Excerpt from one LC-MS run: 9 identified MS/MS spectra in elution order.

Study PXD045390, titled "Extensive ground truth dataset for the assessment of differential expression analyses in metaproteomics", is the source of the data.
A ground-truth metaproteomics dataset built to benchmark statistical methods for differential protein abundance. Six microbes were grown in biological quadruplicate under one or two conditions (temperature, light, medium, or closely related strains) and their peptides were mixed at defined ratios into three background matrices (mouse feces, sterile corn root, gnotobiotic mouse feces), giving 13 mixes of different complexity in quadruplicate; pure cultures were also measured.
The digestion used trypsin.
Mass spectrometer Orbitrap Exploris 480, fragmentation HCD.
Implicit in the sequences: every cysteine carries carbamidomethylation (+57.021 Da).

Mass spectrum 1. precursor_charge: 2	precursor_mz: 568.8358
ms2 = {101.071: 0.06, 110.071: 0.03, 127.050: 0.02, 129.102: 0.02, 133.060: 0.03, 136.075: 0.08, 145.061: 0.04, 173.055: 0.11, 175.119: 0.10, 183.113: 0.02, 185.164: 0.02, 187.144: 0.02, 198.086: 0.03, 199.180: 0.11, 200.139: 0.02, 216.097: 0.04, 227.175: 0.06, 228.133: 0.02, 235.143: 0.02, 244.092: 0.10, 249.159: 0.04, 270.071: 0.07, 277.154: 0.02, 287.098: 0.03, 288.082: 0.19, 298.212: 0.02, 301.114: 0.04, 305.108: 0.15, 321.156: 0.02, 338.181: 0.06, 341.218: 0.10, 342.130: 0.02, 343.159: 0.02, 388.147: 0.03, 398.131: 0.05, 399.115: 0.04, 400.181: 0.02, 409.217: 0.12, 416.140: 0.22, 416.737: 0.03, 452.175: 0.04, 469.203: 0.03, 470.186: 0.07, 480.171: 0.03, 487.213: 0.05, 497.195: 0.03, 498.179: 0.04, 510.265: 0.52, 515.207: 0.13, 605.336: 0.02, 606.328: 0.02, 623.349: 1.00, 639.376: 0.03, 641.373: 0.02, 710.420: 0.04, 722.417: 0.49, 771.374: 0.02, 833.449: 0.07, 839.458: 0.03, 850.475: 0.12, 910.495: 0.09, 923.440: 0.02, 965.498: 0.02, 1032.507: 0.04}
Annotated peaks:
  341.218 y3+ +PPK
  639.376 y7+
  710.420 y8+ +A
  839.458 y9+ +E
  910.495 y10+ +A
  227.175 b2+ +LL
  298.212 b3+ +A
  129.102 y1-H2O+
  199.180 a2+
Candidate: LLAEAGVAAPPK (very likely)
Modified residues: none; Order taken from the database: G6-A9, P10-K12
Apparently also in the isolation window: DGDQVITAYR, charge 2, m/z 569.28; its peaks: b2+ 173.055, y1+ 175.119, b3+ 288.082, y2+ 338.181, y3+ 409.217, b4+ 416.140, y4+ 510.265, b5+ 515.207, y5+ 623.349, y6+ 722.417, y7+ 850.475, y8+ 965.498

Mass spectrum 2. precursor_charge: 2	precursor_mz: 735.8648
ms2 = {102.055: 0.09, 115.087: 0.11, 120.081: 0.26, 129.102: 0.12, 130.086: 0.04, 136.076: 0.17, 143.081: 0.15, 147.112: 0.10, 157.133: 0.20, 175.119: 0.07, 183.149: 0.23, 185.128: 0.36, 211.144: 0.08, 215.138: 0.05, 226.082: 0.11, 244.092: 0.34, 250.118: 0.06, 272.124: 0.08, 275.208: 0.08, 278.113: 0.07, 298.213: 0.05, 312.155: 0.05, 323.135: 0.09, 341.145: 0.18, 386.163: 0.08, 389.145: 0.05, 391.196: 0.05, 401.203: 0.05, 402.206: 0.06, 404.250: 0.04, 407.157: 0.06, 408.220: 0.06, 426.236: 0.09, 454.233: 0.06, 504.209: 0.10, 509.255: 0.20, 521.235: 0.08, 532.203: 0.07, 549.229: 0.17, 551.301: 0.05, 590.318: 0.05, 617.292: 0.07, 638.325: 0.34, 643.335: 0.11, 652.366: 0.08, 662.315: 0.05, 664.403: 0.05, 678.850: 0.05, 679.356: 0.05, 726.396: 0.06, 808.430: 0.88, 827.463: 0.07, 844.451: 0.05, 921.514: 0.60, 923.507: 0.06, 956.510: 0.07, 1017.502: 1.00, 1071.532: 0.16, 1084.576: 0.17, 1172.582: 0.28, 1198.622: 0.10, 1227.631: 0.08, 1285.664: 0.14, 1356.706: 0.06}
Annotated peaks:
  147.112 y1+ +K
  590.318 y5+
  1017.502 y9+
  509.255 y9++
  1227.631 y11+ +PI
  244.092 b2+ +EN
  341.145 b3+ +P
  454.233 b4+ +I
  129.102 y1-H2O+
  130.086 y1-NH3+
  226.082 b2-H2O+
  323.135 b3-H2O+
  102.055 a1+
  426.236 a4+
Candidate: ENPIPCAVSNLEK (very likely)
Modified residues: only the fixed ones; Order taken from the database: E1-N2, P5-V8, S9-E12
Apparently also in the isolation window: IALTDEYFIEKK, charge 2, m/z 735.40; its peaks: b2+ 185.128, y2+ 275.208, b3+ 298.213, y3+ 404.250, y5+ 664.403, y6+ 827.463, y7+ 956.510, y8+ 1071.532, y9+ 1172.582, y10+ 1285.664, y11+ 1356.706

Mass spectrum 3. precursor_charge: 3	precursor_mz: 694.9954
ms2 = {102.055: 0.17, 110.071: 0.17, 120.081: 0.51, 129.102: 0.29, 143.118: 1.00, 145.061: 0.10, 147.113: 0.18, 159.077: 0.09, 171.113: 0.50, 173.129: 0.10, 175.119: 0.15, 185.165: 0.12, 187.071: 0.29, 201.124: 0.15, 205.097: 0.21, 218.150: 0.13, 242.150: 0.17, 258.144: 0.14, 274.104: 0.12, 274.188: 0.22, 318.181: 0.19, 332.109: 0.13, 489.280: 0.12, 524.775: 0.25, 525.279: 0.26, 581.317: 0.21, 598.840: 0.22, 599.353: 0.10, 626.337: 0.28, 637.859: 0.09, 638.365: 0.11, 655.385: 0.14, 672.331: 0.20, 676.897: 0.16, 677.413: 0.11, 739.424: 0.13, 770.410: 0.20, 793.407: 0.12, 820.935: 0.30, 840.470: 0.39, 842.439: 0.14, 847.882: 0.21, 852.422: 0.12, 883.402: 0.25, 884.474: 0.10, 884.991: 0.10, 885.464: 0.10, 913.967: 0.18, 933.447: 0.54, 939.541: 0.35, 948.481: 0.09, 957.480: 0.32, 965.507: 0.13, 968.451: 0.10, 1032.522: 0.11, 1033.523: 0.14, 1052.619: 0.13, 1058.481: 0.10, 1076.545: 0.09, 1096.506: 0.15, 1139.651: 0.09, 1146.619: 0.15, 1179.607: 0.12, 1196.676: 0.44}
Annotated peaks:
  175.119 y1+ +R
  933.447 y9+
  1096.506 y10+ +Y
  847.882 y15++
  883.402 y16++ +A
  968.451 y18++ +GL
  205.097 b2+ +FG
  318.181 b3+ +L
  102.055 imm(E)
  110.071 imm(H)
  120.081 imm(F)
Candidate: FGLAGFEQHYPSELSGGMR (very likely)
Modified residues: none; Order taken from the database: G5-H9, P11-M18

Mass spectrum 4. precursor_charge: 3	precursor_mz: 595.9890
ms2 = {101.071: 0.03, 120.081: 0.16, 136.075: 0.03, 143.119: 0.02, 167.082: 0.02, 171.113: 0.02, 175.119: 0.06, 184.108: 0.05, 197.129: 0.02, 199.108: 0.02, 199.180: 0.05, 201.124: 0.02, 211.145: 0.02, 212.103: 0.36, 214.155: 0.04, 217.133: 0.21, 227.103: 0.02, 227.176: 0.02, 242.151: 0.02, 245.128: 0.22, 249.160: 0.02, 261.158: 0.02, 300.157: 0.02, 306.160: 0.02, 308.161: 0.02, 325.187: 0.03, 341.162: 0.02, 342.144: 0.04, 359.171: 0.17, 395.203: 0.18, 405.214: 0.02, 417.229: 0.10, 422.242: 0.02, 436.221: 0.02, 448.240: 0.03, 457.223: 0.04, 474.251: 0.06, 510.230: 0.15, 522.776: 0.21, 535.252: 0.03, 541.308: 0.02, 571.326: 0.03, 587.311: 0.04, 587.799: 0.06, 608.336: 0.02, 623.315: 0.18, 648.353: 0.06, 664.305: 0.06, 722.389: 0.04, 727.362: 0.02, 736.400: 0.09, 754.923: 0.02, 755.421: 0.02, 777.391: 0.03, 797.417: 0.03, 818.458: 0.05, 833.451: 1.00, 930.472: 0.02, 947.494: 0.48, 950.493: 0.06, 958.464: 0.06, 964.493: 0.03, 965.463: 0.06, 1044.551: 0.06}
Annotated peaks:
  448.240 y4+
  648.353 y6+ +TV
  818.458 y8+ +GI
  727.362 b7+
  201.124 y2-NH3+
  950.493 b9-H2O+
  101.071 imm(Q)
Candidate: EALQEVGLQGITVTEAK (very likely)
Modified residues: none; Order taken from the database: E1-G7, L8-Q9, G10-I11, T12-V13, T14-K17
Apparently also in the isolation window: FPNPLLDGYR, charge 2, m/z 596.31; its peaks: y1+ 175.119, b2+ 245.128, b3+ 359.171, y3+ 395.203, y4+ 510.230, y5+ 623.315, y6+ 736.400, b7+ 797.417, y7+ 833.451, y8+ 947.494, y9+ 1044.551

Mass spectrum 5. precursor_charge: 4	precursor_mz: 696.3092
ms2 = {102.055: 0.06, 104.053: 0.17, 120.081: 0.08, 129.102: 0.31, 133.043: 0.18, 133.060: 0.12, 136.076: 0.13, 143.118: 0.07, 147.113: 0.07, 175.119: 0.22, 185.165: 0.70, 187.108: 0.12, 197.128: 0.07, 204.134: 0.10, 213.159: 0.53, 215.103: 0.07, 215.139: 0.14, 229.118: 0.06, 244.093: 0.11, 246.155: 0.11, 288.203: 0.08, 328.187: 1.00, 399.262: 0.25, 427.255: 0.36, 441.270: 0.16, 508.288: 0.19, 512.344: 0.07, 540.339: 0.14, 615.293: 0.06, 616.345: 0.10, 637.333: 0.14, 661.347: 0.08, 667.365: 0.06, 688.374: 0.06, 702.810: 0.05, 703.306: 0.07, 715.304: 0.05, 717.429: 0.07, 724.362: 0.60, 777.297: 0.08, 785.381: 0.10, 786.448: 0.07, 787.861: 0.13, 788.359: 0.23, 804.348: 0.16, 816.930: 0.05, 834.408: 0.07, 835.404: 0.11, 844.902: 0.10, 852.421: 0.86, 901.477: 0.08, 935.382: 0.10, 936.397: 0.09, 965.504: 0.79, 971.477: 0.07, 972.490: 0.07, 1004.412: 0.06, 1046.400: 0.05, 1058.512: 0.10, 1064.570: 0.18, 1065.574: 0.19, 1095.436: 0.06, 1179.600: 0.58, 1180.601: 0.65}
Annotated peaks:
  147.113 y1+ +K
  204.134 y2+ +G
  971.477 y8+
  1058.512 y9+ +S
  702.810 y12++ +DCA
  787.861 y14++ +GL
  804.348 b8+
  935.382 b9+ +M
  1095.436 b10+ +C
  129.102 y1-H2O+
  187.108 y2-NH3+
  724.362 y6-NH3+
  852.421 y7-H2O+
  835.404 y15-H2O++
  102.055 imm(E)
  104.053 imm(M)
  120.081 imm(F)
  133.043 imm(C(cam))
  136.076 imm(Y)
  703.306 y12++ iso1
  788.359 y14++ iso1
Candidate: AGYKPGDDMCLGLDCASTEFFKDGK (very likely)
Modified residues: only the fixed ones; Order taken from the database: A1-D8, G12-L13, D14-A16, T18-D23
Apparently also in the isolation window: VLDVLQSEGYIR, charge 2, m/z 696.38; its peaks: y1+ 175.119, b2+ 213.159, y2+ 288.203, b3+ 328.187, b4+ 427.255, y4+ 508.288, b5+ 540.339, y5+ 637.333, y8+ 965.504, y9+ 1064.570, y10+ 1179.600

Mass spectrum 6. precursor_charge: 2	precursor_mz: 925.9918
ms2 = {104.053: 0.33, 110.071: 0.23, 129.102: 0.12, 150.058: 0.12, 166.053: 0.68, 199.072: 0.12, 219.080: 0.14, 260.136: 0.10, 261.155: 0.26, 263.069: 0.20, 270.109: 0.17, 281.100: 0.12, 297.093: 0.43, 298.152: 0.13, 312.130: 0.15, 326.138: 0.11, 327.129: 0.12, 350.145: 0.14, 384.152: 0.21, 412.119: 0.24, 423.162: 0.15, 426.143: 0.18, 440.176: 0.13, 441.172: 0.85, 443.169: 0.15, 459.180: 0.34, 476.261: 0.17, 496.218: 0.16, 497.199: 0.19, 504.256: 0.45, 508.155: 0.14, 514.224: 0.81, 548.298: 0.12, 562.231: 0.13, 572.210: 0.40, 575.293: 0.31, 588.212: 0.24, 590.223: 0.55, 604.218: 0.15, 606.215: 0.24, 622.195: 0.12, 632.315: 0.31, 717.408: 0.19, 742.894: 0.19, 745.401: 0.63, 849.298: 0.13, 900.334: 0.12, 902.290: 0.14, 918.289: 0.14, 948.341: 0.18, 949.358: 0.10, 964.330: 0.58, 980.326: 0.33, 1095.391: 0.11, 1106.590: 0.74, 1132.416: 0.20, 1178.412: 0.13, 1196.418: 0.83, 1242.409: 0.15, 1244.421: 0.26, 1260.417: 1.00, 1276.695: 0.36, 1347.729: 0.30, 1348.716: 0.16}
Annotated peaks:
  261.155 y2+ +NK
  548.298 y5+ +STV
  1106.590 y11+
  1276.695 y13+ +GL
  1347.729 y14+ +A
  742.894 y15++ +H
  504.256 b5+
  575.293 b6+ +A
  632.315 b7+ +G
  745.401 b8+ +L
  129.102 y1-H2O+
  166.053 b2-NH3+
  476.261 a5+
  717.408 a8+
  110.071 imm(H)
Candidate: (-17.03)-QAAIHAGLPFATAASTVNK (very likely)
Modified residues: cyclisation to pyroglutamate on the N-terminus; Order taken from the database: Q1-I4, P9-A14, S15-V17, N18-K19
Apparently also in the isolation window: ESAGGGMPGGM(+15.99)GGMGGMDMM(+15.99), charge 2, m/z 925.32; its peaks: y2+ 297.093, y3+ 412.119, b6+ 459.180, b7+ 590.223, y9+ 902.290, y13+ 1260.417

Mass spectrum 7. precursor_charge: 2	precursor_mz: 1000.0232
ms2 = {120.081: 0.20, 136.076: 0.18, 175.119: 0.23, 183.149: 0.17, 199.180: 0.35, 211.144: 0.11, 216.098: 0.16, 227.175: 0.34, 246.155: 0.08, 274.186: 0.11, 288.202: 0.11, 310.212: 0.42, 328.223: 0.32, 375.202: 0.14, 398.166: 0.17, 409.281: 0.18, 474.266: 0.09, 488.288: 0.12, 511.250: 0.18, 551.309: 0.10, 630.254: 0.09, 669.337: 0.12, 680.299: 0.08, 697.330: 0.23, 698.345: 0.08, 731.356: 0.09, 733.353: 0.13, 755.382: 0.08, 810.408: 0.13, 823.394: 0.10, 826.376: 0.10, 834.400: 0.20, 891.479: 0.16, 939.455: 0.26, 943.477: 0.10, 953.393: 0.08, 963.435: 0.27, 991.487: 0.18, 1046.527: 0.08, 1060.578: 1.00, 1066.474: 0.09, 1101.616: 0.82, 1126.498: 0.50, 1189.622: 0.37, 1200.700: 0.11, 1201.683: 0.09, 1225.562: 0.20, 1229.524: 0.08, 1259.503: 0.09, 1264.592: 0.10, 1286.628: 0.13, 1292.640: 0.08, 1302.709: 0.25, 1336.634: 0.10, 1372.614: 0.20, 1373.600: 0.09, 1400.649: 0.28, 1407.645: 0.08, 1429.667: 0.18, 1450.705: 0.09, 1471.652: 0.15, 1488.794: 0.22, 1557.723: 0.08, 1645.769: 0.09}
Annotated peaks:
  175.119 y1+ +R
  274.186 y2+ +V
  474.266 y4+ +AE
  1060.578 y9+
  1189.622 y10+ +E
  1302.709 y11+ +L
  1488.794 y12+ +W
  943.477 y16++
  211.144 b2+ +LP
  511.250 b5+ +NGE
  697.330 b6+ +W
  810.408 b7+ +L
  939.455 b8+ +E
  680.299 b6-NH3+
  183.149 a2+
  669.337 a6+
  398.166 int(PNGE)
  120.081 imm(F)
Candidate: LPNGEWLEPQTFIAEVR (near certain)
Modified residues: none; Order taken from the database: N3-E5, P9-I13, A14-E15
Apparently also in the isolation window: SQYGETSEAIYLTQGFVYETSEAAEAR, charge 3, m/z 1000.80; its peaks: b2+ 216.098, y2+ 246.155, y8+ 834.400, y9+ 963.435, b10+ 1066.474, y10+ 1126.498, y11+ 1225.562, b11+ 1229.524, y13+ 1429.667, y14+ 1557.723

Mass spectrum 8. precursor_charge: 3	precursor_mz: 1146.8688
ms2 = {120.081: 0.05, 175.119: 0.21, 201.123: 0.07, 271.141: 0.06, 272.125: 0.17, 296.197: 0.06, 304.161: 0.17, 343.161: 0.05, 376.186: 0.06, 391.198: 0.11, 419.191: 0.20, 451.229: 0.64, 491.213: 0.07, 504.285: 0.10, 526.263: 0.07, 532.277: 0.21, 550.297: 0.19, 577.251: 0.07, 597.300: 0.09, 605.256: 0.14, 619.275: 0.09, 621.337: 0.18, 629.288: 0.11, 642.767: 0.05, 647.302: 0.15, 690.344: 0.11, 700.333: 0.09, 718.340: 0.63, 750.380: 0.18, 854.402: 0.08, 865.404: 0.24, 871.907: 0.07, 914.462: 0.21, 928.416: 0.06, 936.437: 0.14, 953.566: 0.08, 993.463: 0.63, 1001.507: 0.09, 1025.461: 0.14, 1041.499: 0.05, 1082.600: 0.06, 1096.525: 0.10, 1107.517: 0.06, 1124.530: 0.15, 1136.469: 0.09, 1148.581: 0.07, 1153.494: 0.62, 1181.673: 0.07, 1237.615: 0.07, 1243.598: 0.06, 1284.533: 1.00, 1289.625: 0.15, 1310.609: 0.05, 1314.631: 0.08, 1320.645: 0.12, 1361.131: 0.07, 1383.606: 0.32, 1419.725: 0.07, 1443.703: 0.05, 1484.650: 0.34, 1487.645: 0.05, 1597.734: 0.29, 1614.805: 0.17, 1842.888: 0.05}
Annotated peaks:
  175.119 y1+ +R
  304.161 y2+ +E
  451.229 y3+ +F
  550.297 y4+ +V
  621.337 y5+ +A
  750.380 y6+ +E
  865.404 y7+ +D
  936.437 y8+ +A
  993.463 y9+ +G
  1153.494 y10+ +C
  577.251 y10++
  1284.533 y11+ +M
  642.767 y11++
  1383.606 y12+ +V
  1484.650 y13+ +T
  1597.734 y14+ +L
  1361.131 y27++
  272.125 b3+ +GVD
  419.191 b4+ +F
  532.277 b5+ +I
  647.302 b6+ +D
  718.340 b7+ +A
  914.462 b9+ +PV
  1243.598 b13+
  1314.631 b14+ +A
  1136.469 y10-NH3+
  629.288 b6-H2O+
  700.333 b7-H2O+
  391.198 a4+
  504.285 a5+
  690.344 a7+
  201.123 int(TV)
  271.141 int(NGV)
  376.186 int(DFI)
  491.213 int(DFID)
  526.263 int(PVSGGQ)
  120.081 imm(F)
Candidate: GVDFIDAPVSGGQAGAENGVLTVMCGADEAVFER (near certain)
Modified residues: only the fixed ones; Order taken from the database: G1-D3, P8-V9, S10-Q13, G15-V20

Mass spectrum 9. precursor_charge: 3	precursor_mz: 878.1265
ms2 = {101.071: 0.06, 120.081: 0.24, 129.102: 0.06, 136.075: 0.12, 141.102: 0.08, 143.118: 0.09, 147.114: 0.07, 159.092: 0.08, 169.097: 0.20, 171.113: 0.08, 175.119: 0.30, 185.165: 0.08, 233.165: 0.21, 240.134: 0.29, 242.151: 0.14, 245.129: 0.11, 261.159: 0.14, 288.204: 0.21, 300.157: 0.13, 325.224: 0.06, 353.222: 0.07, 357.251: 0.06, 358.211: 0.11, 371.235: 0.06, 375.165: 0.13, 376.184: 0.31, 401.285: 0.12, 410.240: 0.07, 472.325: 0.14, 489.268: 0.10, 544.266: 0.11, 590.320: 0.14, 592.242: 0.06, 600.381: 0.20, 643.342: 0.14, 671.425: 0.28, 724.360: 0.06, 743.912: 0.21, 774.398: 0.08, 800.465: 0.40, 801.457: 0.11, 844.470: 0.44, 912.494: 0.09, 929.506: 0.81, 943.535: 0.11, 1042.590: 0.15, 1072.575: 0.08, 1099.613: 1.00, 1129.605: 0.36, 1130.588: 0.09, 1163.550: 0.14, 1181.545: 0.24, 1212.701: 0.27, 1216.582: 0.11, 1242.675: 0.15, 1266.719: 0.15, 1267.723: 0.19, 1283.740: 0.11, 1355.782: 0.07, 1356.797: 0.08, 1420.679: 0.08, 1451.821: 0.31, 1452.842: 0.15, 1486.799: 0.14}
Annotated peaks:
  175.119 y1+ +R
  288.204 y2+ +L
  401.285 y3+ +L
  472.325 y4+ +A
  600.381 y5+ +Q
  671.425 y6+ +A
  800.465 y7+ +E
  929.506 y8+ +E
  1042.590 y9+ +I
  1099.613 y10+ +G
  1212.701 y11+ +L
  1283.740 y12+ +A
  1451.821 y14+ +PA
  1072.575 y20++
  261.159 b2+ +FI
  376.184 b3+ +D
  489.268 b4+ +L
  590.320 b5+ +T
  1181.545 b10+
  1420.679 b13+ +PAA
  912.494 y8-NH3+
  1266.719 y12-NH3+
  774.398 b7-H2O+
  1163.550 b10-H2O+
  233.165 a2+
  141.102 int(PA-CO)
  143.118 int(LG-CO)
  169.097 int(PA)
  171.113 int(LG)
  240.134 int(PAA)
  242.151 int(ALG)
  300.157 int(GIE)
  353.222 int(PAAL)
  410.240 int(PAALG)
  101.071 imm(Q)
  120.081 imm(F)
  1267.723 y12-NH3+ iso1
Candidate: FIDLTTTCTQPAALGIEEAQALLR (near certain)
Modified residues: only the fixed ones; Order taken from the database: F1-I2, T6-Q10, P11-A12